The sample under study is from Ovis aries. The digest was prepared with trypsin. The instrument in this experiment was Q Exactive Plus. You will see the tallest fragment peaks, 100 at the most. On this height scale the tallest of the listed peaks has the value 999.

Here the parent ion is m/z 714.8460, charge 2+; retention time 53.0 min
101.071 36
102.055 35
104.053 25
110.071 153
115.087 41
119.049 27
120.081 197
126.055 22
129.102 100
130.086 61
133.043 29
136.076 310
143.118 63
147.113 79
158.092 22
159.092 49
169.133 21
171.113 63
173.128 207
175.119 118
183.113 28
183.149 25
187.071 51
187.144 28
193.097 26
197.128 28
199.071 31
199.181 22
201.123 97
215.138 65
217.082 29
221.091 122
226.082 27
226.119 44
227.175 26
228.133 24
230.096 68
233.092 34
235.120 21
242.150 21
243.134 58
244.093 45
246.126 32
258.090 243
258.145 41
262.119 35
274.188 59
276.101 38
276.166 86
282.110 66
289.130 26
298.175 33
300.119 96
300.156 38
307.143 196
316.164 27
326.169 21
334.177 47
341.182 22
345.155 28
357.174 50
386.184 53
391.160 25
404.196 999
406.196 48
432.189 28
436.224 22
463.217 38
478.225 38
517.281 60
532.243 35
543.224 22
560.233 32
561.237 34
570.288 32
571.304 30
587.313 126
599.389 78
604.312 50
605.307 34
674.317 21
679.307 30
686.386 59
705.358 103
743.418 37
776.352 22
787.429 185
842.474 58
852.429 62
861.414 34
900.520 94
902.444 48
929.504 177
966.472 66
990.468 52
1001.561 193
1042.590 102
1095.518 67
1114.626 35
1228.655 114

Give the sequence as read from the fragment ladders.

The precursor sits at m/z 714.8460 with charge 2+, so the neutral mass is 1427.677 Da.

We read the y series from the C-terminus, starting from water plus a proton (19.018):
y1 147.113: +128.095 = K
y2 307.143: +160.030 = C(+57.02)
y3 404.196: +97.053 = P
y4 517.281: +113.085 = L/I
y5 604.312: +87.031 = S
y6 705.358: +101.046 = T
y7 852.429: +147.071 = F
y8 966.472: +114.043 = N
y9 1095.518: +129.046 = E
The gap from the last y ion to the whole peptide (MH+) is 333.17, which corresponds to possibly F + W

b series, N-terminal end first, starting from the mass of a proton (1.007):
b2 221.091: +220.084 = possibly G + Y
b3 334.177: +113.086 = L/I
b4 463.217: +129.040 = E

What the steps support is <220.084>LENFTSLPC[Carbamidomethyl]K; they leave the rest open. Leu and Ile weigh the same, so both are written L.

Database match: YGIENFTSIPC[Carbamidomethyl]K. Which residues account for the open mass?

220.084 = YG (calculated 220.085)
Its calculated mass is 1427.676 Da, and the precursor gives 1427.677.

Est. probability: 99%
Fragment ions: 147.113 -> y1, 307.143 -> y2, 404.196 -> y3, 517.281 -> y4, 604.312 -> y5, 705.358 -> y6, 852.429 -> y7, 966.472 -> y8, 1095.518 -> y9, 221.091 -> b2, 334.177 -> b3, 463.217 -> b4, 129.102 -> y1-H2O, 130.086 -> y1-NH3, 289.130 -> y2-H2O, 386.184 -> y3-H2O, 316.164 -> b3-H2O, 560.233 -> b5-NH3, 193.097 -> a2, 298.175 -> internal-SIP, 300.156 -> internal-GIE, 357.174 -> internal-IEN, 391.160 -> internal-ENF, 102.055 -> imm. E, 120.081 -> imm. F, 133.043 -> imm. C(cam), 136.076 -> imm. Y